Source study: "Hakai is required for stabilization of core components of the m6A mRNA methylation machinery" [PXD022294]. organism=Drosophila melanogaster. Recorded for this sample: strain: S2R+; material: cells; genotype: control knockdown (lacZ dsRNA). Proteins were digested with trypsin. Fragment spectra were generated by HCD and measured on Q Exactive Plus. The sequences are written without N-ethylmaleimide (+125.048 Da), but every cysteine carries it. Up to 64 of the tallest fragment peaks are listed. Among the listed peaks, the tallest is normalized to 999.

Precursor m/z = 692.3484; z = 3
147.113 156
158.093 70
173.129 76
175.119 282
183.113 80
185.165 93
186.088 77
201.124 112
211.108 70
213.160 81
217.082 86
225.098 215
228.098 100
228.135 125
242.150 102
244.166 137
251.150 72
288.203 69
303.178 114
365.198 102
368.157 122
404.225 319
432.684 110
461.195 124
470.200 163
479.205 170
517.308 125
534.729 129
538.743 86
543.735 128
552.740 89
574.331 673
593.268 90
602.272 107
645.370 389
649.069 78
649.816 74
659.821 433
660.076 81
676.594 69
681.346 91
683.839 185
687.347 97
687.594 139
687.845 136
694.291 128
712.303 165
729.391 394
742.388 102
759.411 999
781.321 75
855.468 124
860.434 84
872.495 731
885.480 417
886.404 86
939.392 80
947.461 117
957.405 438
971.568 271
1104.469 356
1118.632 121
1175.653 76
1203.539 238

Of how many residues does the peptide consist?
It contains 22 residues.

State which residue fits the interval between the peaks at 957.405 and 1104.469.
They sit 147.064 apart, and that matches phenylalanine (F) (residue mass 147.068).

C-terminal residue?
Arginine, i.e. R.

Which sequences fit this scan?
SHGAGGSSASTGFVLNAGITQR
Match probability: 0.99
Could also be: nothing close

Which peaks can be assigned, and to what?
y1 at 175.119, y2 at 303.178, y3 at 404.225, y4 at 517.308, y5 at 574.331, y6 at 645.370, y7 at 759.411, y8 at 872.495, y9 at 971.568, y10 at 1118.632, y11 at 1175.653, b2 at 225.098, b9 at 712.303, b12 at 957.405, b12^2 at 479.205, b13 at 1104.469, b13^2 at 552.740, b14 at 1203.539, b14^2 at 602.272, y1-17 at 158.093, y7-17 at 742.388, y8-17 at 855.468, b9-18 at 694.291, b10-18 at 781.321, b12-18 at 939.392, b12-18^2 at 470.200, b13-18^2 at 543.735, b14-18^2 at 593.268, b15-18^2 at 649.816, VL-28 internal at 185.165, NA internal at 186.088, VL internal at 213.160, LN internal at 228.135, AGI internal at 242.150

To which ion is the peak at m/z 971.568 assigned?
m/z 971.568 is identified as y9, representing the last 9 residues (VLNAGITQR), charge 1+.

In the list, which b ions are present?
b2, b9, b12, b13 and b14.

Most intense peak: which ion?
At m/z 759.411 the ion is y7, which denotes the last 7 residues (NAGITQR), charge 1+.

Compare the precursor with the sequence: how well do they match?
From the calculated m/z, 692.3470, an error of +2.0 ppm follows.